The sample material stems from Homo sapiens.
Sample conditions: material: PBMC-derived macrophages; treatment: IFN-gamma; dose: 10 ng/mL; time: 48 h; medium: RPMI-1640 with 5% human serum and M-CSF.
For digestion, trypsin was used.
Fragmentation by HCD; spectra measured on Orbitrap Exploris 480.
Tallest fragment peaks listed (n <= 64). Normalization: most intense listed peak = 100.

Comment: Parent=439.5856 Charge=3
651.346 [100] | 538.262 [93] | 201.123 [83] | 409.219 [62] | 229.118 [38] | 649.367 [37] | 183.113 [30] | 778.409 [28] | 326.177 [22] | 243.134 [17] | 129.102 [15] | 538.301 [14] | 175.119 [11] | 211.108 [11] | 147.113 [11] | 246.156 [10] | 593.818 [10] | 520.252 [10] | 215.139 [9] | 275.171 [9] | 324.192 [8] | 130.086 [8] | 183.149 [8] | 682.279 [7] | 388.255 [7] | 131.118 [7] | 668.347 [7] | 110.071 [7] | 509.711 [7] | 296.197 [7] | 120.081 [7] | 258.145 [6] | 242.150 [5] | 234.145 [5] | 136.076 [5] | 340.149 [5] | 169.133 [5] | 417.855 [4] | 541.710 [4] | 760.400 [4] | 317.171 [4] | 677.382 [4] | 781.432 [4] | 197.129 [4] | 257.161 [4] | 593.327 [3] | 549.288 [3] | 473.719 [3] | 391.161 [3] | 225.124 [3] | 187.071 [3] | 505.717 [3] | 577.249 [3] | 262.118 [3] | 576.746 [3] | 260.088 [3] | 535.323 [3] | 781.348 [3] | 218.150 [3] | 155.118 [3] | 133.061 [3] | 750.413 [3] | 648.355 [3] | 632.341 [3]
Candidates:
1) LQLEK[Carbamidomethyl]VTTEAK | 0.60
2) other | 0.40
Measured neutral mass: 1315.735 Da
Fragment matches:
129.102  y1-H2O
130.086  y1-NH3
147.113  y1
201.123  y2-NH3
218.150  y2
225.124  b2-NH3
242.150  b2
538.301  y9++
549.288  y5
593.327  y10-H2O++
593.818  y10-NH3++
648.355  y6